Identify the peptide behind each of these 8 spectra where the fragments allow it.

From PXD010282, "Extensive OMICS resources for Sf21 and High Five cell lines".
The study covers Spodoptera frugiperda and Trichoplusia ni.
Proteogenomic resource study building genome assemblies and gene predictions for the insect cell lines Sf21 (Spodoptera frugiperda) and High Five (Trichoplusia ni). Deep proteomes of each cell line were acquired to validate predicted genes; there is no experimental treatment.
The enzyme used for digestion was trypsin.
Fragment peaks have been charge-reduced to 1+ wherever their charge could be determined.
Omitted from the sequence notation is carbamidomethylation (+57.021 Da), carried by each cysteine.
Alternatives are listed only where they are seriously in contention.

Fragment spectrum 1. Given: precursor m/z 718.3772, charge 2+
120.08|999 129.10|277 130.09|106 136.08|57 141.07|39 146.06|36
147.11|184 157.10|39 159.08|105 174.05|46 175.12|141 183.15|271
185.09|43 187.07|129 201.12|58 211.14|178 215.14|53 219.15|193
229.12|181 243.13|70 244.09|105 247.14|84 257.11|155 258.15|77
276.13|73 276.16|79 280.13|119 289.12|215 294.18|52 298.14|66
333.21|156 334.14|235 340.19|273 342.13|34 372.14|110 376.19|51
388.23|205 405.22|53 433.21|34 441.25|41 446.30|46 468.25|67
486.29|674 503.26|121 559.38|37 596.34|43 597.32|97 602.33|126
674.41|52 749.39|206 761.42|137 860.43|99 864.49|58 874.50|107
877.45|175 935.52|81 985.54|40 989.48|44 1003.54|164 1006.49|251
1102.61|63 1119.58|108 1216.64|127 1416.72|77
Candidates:
1. N[Deamidated]AFVEIFQPLEK (prob. 0.98)
Modifications: deamidation on N1 | Calculated mass: 1434.7395 Da | Precursor mass error: +0.3 ppm | Share of listed intensity explained: 47% | Observed mass: 1434.740 Da
Assigned peaks:
120.08|999(imm(F)) 129.10|277(y1-H2O) 130.09|106(y1-NH3) 136.08|57(?) 141.07|39(?) 146.06|36(?)
147.11|184(y1) 157.10|39(?) 159.08|105(a2) 174.05|46(?) 175.12|141(?) 183.15|271(?)
185.09|43(?) 187.07|129(b2) 201.12|58(?) 211.14|178(?) 215.14|53(?) 219.15|193(?)
229.12|181(?) 243.13|70(?) 244.09|105(?) 247.14|84(?) 257.11|155(?) 258.15|77(y2-H2O)
276.13|73(?) 276.16|79(y2) 280.13|119(?) 289.12|215(?) 294.18|52(?) 298.14|66(?)
333.21|156(?) 334.14|235(b3) 340.19|273(internal PLE) 342.13|34(?) 372.14|110(?) 376.19|51(internal FVE)
388.23|205(?) 405.22|53(?) 433.21|34(b4) 441.25|41(?) 446.30|46(?) 468.25|67(internal QPLE)
486.29|674(y4) 503.26|121(?) 559.38|37(?) 596.34|43(y5-H2O) 597.32|97(y5-NH3) 602.33|126(?)
674.41|52(?) 749.39|206(?) 761.42|137(y6) 860.43|99(?) 864.49|58(?) 874.50|107(y7)
877.45|175(?) 935.52|81(?) 985.54|40(y8-H2O) 989.48|44(?) 1003.54|164(y8) 1006.49|251(?)
1102.61|63(y9) 1119.58|108(?) 1216.64|127(?) 1416.72|77(?)

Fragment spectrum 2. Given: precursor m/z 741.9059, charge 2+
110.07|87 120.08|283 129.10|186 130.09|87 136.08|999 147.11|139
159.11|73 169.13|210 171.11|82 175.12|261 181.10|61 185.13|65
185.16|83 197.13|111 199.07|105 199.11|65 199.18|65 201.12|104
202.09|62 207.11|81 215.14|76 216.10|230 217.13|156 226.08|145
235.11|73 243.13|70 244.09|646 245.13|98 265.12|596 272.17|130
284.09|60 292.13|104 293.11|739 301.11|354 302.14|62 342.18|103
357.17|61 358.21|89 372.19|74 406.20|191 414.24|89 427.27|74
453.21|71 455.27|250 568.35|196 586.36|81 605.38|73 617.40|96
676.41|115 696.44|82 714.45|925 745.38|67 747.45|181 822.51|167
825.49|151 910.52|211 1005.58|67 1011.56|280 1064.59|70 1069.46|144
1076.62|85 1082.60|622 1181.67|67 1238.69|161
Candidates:
1. YELAYQPPFLIK at M+1 (prob. 0.99)
Modifications: none | Calculated mass: 1480.7966 Da | Share of listed intensity explained: 45% | Protein: Epoxide hydrolase (LOC118279351, A0A9R0DI75) | Observed mass: 1481.797 Da (M+1 peak)
Assigned peaks:
110.07|87(?) 120.08|283(imm(F)) 129.10|186(y1-H2O) 130.09|87(y1-NH3) 136.08|999(imm(Y)) 147.11|139(y1)
159.11|73(?) 169.13|210(?) 171.11|82(?) 175.12|261(?) 181.10|61(?) 185.13|65(?)
185.16|83(?) 197.13|111(?) 199.07|105(?) 199.11|65(?) 199.18|65(?) 201.12|104(?)
202.09|62(?) 207.11|81(?) 215.14|76(?) 216.10|230(?) 217.13|156(?) 226.08|145(?)
235.11|73(?) 243.13|70(?) 244.09|646(?) 245.13|98(?) 265.12|596(a2) 272.17|130(?)
284.09|60(?) 292.13|104(?) 293.11|739(b2) 301.11|354(?) 302.14|62(?) 342.18|103(internal PPF)
357.17|61(?) 358.21|89(internal PFL) 372.19|74(?) 406.20|191(b3) 414.24|89(?) 427.27|74(?)
453.21|71(?) 455.27|250(internal PPFL) 568.35|196(internal PPFLI) 586.36|81(?) 605.38|73(?) 617.40|96(y5)
676.41|115(?) 696.44|82(?) 714.45|925(y6) 745.38|67(?) 747.45|181(?) 822.51|167(?)
825.49|151(y7-NH3) 910.52|211(?) 1005.58|67(y8) 1011.56|280(?) 1064.59|70(?) 1069.46|144(?)
1076.62|85(y9) 1082.60|622(?) 1181.67|67(?) 1238.69|161(?)

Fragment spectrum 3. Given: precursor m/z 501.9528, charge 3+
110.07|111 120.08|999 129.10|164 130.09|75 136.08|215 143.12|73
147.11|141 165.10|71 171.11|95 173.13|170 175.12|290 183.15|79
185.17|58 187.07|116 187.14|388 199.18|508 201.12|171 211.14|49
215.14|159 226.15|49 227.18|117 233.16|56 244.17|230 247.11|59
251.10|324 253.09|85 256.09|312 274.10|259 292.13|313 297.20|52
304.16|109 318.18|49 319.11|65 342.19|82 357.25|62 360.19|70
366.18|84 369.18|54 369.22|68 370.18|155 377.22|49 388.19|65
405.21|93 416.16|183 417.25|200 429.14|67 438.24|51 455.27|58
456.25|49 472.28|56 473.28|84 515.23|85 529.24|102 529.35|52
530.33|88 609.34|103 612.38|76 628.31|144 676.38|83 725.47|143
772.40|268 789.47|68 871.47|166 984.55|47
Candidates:
1. ILSGFLVYHDLPK at M+2 (prob. 0.99)
Modifications: none | Calculated mass: 1500.8341 Da | Share of listed intensity explained: 49% | Observed mass: 1502.837 Da (M+2 peak)
Assigned peaks:
110.07|111(imm(H)) 120.08|999(imm(F)) 129.10|164(y1-H2O) 130.09|75(y1-NH3) 136.08|215(imm(Y)) 143.12|73(?)
147.11|141(y1) 165.10|71(?) 171.11|95(?) 173.13|170(?) 175.12|290(?) 183.15|79(?)
185.17|58(?) 187.07|116(?) 187.14|388(?) 199.18|508(a2) 201.12|171(?) 211.14|49(?)
215.14|159(?) 226.15|49(y2-H2O) 227.18|117(b2) 233.16|56(?) 244.17|230(y2) 247.11|59(?)
251.10|324(?) 253.09|85(?) 256.09|312(?) 274.10|259(?) 292.13|313(internal SGF) 297.20|52(?)
304.16|109(?) 318.18|49(internal GFL) 319.11|65(?) 342.19|82(?) 357.25|62(y3) 360.19|70(?)
366.18|84(internal HDL) 369.18|54(?) 369.22|68(?) 370.18|155(?) 377.22|49(?) 388.19|65(?)
405.21|93(internal LSGF) 416.16|183(internal YHD) 417.25|200(internal GFLV) 429.14|67(?) 438.24|51(?) 455.27|58(?)
456.25|49(?) 472.28|56(y4) 473.28|84(?) 515.23|85(internal VYHD) 529.24|102(internal YHDL) 529.35|52(?)
530.33|88(?) 609.34|103(y5) 612.38|76(?) 628.31|144(?) 676.38|83(?) 725.47|143(?)
772.40|268(y6) 789.47|68(?) 871.47|166(y7) 984.55|47(y8)

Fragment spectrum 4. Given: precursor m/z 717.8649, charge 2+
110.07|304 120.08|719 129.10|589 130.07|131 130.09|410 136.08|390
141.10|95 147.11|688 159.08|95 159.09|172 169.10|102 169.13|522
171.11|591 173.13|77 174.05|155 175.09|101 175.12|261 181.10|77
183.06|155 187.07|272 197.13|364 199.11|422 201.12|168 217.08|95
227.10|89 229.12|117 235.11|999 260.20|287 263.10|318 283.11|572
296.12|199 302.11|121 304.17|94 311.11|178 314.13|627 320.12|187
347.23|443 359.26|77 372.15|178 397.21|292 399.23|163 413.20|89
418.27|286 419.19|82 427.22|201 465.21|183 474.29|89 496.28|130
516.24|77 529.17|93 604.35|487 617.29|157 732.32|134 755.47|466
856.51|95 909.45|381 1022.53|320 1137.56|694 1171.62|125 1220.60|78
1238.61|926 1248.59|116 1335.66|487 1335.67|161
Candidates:
1. VPTDLW[Trp->Kynurenin]DWASLK (prob. 0.85)
2. anything else (prob. 0.15)
Modifications: oxidation to kynurenine on W6 | Calculated mass: 1433.7191 Da | Precursor mass error: -2.7 ppm | Share of listed intensity explained: 49% | Observed mass: 1433.715 Da
Assigned peaks:
110.07|304(?) 120.08|719(?) 129.10|589(y1-H2O) 130.07|131(?) 130.09|410(y1-NH3) 136.08|390(?)
141.10|95(?) 147.11|688(y1) 159.08|95(?) 159.09|172(imm(W)) 169.10|102(?) 169.13|522(a2)
171.11|591(?) 173.13|77(?) 174.05|155(?) 175.09|101(?) 175.12|261(?) 181.10|77(?)
183.06|155(?) 187.07|272(?) 197.13|364(b2) 199.11|422(?) 201.12|168(?) 217.08|95(?)
227.10|89(?) 229.12|117(?) 235.11|999(?) 260.20|287(y2) 263.10|318(?) 283.11|572(?)
296.12|199(internal PTD-H2O) 302.11|121(?) 304.17|94(?) 311.11|178(?) 314.13|627(internal PTD) 320.12|187(?)
347.23|443(y3) 359.26|77(?) 372.15|178(?) 397.21|292(?) 399.23|163(?) 413.20|89(b4)
418.27|286(y4) 419.19|82(internal DLW[Trp->Kynurenin]) 427.22|201(internal PTDL) 465.21|183(?) 474.29|89(?) 496.28|130(?)
516.24|77(?) 529.17|93(?) 604.35|487(y5) 617.29|157(internal PTDLW[Trp->Kynurenin]) 732.32|134(internal PTDLW[Trp->Kynurenin]D) 755.47|466(?)
856.51|95(?) 909.45|381(y7) 1022.53|320(y8) 1137.56|694(y9) 1171.62|125(?) 1220.60|78(y10-H2O)
1238.61|926(y10) 1248.59|116(?) 1335.66|487(y11) 1335.67|161(?)

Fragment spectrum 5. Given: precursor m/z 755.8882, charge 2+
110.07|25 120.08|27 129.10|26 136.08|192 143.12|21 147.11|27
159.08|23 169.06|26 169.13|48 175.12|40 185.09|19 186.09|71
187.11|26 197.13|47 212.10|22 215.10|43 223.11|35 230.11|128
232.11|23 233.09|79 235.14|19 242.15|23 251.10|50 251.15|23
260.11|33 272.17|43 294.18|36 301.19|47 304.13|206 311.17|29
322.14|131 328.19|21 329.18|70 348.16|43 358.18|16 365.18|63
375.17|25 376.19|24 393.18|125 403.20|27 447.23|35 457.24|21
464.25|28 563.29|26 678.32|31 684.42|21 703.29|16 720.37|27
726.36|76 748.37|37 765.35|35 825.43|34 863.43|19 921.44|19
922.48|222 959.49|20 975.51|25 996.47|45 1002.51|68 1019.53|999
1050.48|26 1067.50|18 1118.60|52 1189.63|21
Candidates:
1. YSAAVPPVYTW[Trp->Kynurenin]PR (prob. 0.90)
Modifications: oxidation to kynurenine on W11 | Calculated mass: 1509.7616 Da | Precursor mass error: +0.2 ppm | Share of listed intensity explained: 75% | Observed mass: 1509.762 Da
Assigned peaks:
110.07|25(?) 120.08|27(?) 129.10|26(?) 136.08|192(imm(Y)) 143.12|21(?) 147.11|27(?)
159.08|23(internal SA) 169.06|26(?) 169.13|48(internal VP-CO) 175.12|40(y1) 185.09|19(?) 186.09|71(?)
187.11|26(?) 197.13|47(internal VP) 212.10|22(internal SAA-H2O) 215.10|43(?) 223.11|35(a2) 230.11|128(internal SAA)
232.11|23(?) 233.09|79(b2-H2O) 235.14|19(?) 242.15|23(internal AAV) 251.10|50(b2) 251.15|23(?)
260.11|33(?) 272.17|43(y2) 294.18|36(internal VPP) 301.19|47(?) 304.13|206(b3-H2O) 311.17|29(?)
322.14|131(b3) 328.19|21(?) 329.18|70(internal SAAV) 348.16|43(?) 358.18|16(?) 365.18|63(a4)
375.17|25(b4-H2O) 376.19|24(?) 393.18|125(b4) 403.20|27(?) 447.23|35(?) 457.24|21(internal PPVY)
464.25|28(?) 563.29|26(y4) 678.32|31(?) 684.42|21(?) 703.29|16(?) 720.37|27(?)
726.36|76(y5) 748.37|37(internal PPVYTW[Trp->Kynurenin]) 765.35|35(?) 825.43|34(y6) 863.43|19(?) 921.44|19(?)
922.48|222(y7) 959.49|20(?) 975.51|25(?) 996.47|45(?) 1002.51|68(y8-NH3) 1019.53|999(y8)
1050.48|26(?) 1067.50|18(?) 1118.60|52(y9) 1189.63|21(y10)

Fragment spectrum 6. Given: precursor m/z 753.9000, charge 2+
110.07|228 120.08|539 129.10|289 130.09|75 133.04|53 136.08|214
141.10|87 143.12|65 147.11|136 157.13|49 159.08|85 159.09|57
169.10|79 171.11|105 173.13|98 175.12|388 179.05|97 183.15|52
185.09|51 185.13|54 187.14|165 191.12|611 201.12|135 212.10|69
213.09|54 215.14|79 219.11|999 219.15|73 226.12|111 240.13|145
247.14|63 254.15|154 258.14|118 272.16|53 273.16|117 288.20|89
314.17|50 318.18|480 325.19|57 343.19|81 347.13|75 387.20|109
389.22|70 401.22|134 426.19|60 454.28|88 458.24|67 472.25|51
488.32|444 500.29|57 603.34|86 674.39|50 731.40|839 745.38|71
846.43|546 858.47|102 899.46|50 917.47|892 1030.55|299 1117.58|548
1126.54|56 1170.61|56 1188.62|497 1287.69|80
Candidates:
1. AFVASLADGADTVLR at M+1 (prob. 0.99)
Modifications: none | Calculated mass: 1504.7886 Da | Share of listed intensity explained: 75% | Protein: Serine/threonine-protein kinase 10 isoform X1 (LOC118278555, A0A9R0F5H2) | Observed mass: 1505.785 Da (M+1 peak)
Assigned peaks:
110.07|228(?) 120.08|539(imm(F)) 129.10|289(?) 130.09|75(?) 133.04|53(?) 136.08|214(?)
141.10|87(?) 143.12|65(internal VA-CO) 147.11|136(?) 157.13|49(internal LA-CO) 159.08|85(internal AS) 159.09|57(?)
169.10|79(?) 171.11|105(internal VA) 173.13|98(internal SL-CO) 175.12|388(y1) 179.05|97(?) 183.15|52(?)
185.09|51(?) 185.13|54(internal LA) 187.14|165(?) 191.12|611(a2) 201.12|135(internal SL) 212.10|69(?)
213.09|54(?) 215.14|79(?) 219.11|999(b2) 219.15|73(internal FV-CO) 226.12|111(?) 240.13|145(internal VAS-H2O)
247.14|63(internal FV) 254.15|154(internal ASL-H2O) 258.14|118(internal VAS) 272.16|53(internal ASL) 273.16|117(?) 288.20|89(y2)
314.17|50(?) 318.18|480(b3) 325.19|57(?) 343.19|81(internal ASLA) 347.13|75(?) 387.20|109(?)
389.22|70(b4) 401.22|134(?) 426.19|60(?) 454.28|88(?) 458.24|67(b5-H2O) 472.25|51(?)
488.32|444(y4) 500.29|57(?) 603.34|86(y5) 674.39|50(y6) 731.40|839(y7) 745.38|71(?)
846.43|546(y8) 858.47|102(?) 899.46|50(y9-H2O) 917.47|892(y9) 1030.55|299(y10) 1117.58|548(y11)
1126.54|56(?) 1170.61|56(y12-H2O) 1188.62|497(y12) 1287.69|80(y13)

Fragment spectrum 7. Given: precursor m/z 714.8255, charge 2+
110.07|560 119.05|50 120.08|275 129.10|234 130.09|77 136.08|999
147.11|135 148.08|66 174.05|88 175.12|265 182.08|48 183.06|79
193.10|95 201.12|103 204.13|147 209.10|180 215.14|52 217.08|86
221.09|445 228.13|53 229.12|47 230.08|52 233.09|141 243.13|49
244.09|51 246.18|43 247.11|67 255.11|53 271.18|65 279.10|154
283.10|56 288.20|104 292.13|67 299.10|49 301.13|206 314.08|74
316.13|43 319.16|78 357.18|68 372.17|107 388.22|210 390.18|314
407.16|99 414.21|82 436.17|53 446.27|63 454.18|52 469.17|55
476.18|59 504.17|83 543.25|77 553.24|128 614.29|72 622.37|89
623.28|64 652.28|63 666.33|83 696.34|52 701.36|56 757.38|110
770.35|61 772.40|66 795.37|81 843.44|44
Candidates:
1. YGADNLEIYHAY (prob. 0.99)
Modifications: none | Calculated mass: 1427.6357 Da | Precursor mass error: +0.5 ppm | Share of listed intensity explained: 44% | Observed mass: 1427.636 Da | Cleavage: one end was not made by the enzyme
Assigned peaks:
110.07|560(imm(H)) 119.05|50(?) 120.08|275(?) 129.10|234(?) 130.09|77(?) 136.08|999(imm(Y))
147.11|135(?) 148.08|66(?) 174.05|88(?) 175.12|265(?) 182.08|48(y1) 183.06|79(?)
193.10|95(a2) 201.12|103(?) 204.13|147(?) 209.10|180(?) 215.14|52(?) 217.08|86(?)
221.09|445(b2) 228.13|53(?) 229.12|47(?) 230.08|52(?) 233.09|141(?) 243.13|49(?)
244.09|51(internal GAD) 246.18|43(?) 247.11|67(?) 255.11|53(?) 271.18|65(?) 279.10|154(?)
283.10|56(?) 288.20|104(?) 292.13|67(b3) 299.10|49(?) 301.13|206(?) 314.08|74(?)
316.13|43(?) 319.16|78(?) 357.18|68(internal NLE) 372.17|107(y3-H2O) 388.22|210(?) 390.18|314(y3)
407.16|99(b4) 414.21|82(internal IYH) 436.17|53(?) 446.27|63(?) 454.18|52(?) 469.17|55(?)
476.18|59(?) 504.17|83(b5-NH3) 543.25|77(internal EIYH) 553.24|128(y4) 614.29|72(?) 622.37|89(?)
623.28|64(?) 652.28|63(?) 666.33|83(y5) 696.34|52(?) 701.36|56(?) 757.38|110(?)
770.35|61(?) 772.40|66(?) 795.37|81(y6) 843.44|44(?)

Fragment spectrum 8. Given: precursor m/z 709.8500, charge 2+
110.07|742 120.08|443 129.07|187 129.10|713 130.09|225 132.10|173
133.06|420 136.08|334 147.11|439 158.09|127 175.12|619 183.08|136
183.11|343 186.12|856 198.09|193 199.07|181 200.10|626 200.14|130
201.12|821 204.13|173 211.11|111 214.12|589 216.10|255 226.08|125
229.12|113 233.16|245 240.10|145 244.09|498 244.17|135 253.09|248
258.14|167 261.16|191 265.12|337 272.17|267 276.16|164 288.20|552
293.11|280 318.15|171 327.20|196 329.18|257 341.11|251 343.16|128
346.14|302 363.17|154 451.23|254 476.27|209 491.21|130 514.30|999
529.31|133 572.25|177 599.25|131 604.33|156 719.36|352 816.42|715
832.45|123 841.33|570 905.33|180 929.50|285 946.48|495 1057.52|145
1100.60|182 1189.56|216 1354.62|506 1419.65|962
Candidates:
1. EVN[Deamidated]QNLDQSIEK at M+1 (prob. 0.40)
2. EVNQNLDQSIEK at M+2 (prob. 0.30)
3. EVNQ[Deamidated]NLDQSIEK at M+1 (prob. 0.15)
Protein: HEAT repeat-containing protein 1 (SFRICE_012029, A0A2H1VDL7) | Observed mass: 1417.685 Da (M+1 peak)
Assigned peaks under the best match:
110.07|742(?) 120.08|443(?) 129.07|187(?) 129.10|713(y1-H2O) 130.09|225(y1-NH3) 132.10|173(?)
133.06|420(?) 136.08|334(?) 147.11|439(y1) 158.09|127(?) 175.12|619(?) 183.08|136(?)
183.11|343(?) 186.12|856(?) 198.09|193(?) 199.07|181(?) 200.10|626(?) 200.14|130(?)
201.12|821(a2) 204.13|173(?) 211.11|111(b2-H2O) 214.12|589(?) 216.10|255(?) 226.08|125(?)
229.12|113(b2) 233.16|245(?) 240.10|145(?) 244.09|498(?) 244.17|135(?) 253.09|248(?)
258.14|167(y2-H2O) 261.16|191(?) 265.12|337(?) 272.17|267(?) 276.16|164(y2) 288.20|552(?)
293.11|280(?) 318.15|171(?) 327.20|196(?) 329.18|257(?) 341.11|251(?) 343.16|128(?)
346.14|302(?) 363.17|154(?) 451.23|254(?) 476.27|209(y4) 491.21|130(?) 514.30|999(?)
529.31|133(?) 572.25|177(?) 599.25|131(?) 604.33|156(y5) 719.36|352(y6) 816.42|715(?)
832.45|123(?) 841.33|570(?) 905.33|180(?) 929.50|285(?) 946.48|495(y8) 1057.52|145(y9-NH3)
1100.60|182(?) 1189.56|216(y10) 1354.62|506(?) 1419.65|962(?)